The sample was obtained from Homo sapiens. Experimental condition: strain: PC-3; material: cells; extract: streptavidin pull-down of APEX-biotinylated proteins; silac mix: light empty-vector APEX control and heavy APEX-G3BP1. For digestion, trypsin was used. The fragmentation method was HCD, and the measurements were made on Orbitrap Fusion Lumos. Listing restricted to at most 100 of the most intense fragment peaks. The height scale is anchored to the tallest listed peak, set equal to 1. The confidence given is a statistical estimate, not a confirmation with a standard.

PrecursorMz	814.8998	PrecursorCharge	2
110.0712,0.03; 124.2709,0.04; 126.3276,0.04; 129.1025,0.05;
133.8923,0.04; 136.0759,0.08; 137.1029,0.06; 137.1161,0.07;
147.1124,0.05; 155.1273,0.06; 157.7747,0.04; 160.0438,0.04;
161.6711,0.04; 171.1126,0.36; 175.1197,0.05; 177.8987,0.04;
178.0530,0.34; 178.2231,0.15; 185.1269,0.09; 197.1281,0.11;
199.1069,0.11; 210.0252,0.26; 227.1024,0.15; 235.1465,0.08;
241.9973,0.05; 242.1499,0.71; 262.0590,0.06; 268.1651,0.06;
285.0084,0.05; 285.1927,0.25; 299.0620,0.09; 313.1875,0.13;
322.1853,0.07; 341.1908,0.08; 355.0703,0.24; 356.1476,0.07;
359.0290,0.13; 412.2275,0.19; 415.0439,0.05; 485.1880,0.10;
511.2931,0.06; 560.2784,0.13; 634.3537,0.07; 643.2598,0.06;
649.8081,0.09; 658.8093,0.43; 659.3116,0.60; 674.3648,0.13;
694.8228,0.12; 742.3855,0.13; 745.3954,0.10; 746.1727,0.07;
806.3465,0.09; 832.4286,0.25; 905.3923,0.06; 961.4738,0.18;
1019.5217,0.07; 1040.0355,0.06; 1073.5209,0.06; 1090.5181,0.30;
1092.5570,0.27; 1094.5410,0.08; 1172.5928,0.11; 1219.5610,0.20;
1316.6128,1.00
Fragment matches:
m/z 155.1273: y(1)+
m/z 341.1908: y(3)+
m/z 412.2275: y(4)+
m/z 511.2931: y(5)+
m/z 674.3648: y(6)+
m/z 745.3954: y(7)+
m/z 832.4286: y(8)+
m/z 961.4738: y(9)+
m/z 1090.5181: y(10)+
m/z 1219.5610: y(11)+
m/z 1316.6128: y(12)+
m/z 658.8093: y(12)++
m/z 171.1126: b(2)+
m/z 242.1499: b(3)+
m/z 313.1875: b(4)+
m/z 137.1161: y(1)-H2O+
m/z 649.8081: y(12)-H2O++
m/z 285.1927: a(4)+
m/z 199.1069: internal PE-CO
m/z 227.1024: internal PE
m/z 356.1476: internal PEE
m/z 485.1880: internal PEEE
m/z 643.2598: internal PEEESA
m/z 136.0759: Y immonium
m/z 659.3116: y(12)++ 13C
First choice: LGAAPEEESAYVAGEK[+8.0142] [confident]
Modified residues: a heavy SILAC label on K16
Formula: C64[13C]6H109N15[15N]2O27
Calculated monoisotopic mass: 1627.7821 Da
Precursor mass error: +1.8 ppm
Matched intensity: 61%
Bond coverage: 13 of 15
Protein: NSFL1 cofactor p47 (NSFL1C, Q9UNZ2)
Species: Homo sapiens
Measured neutral mass: 1627.785 Da
Order taken from the database: L1-G2, G14-E15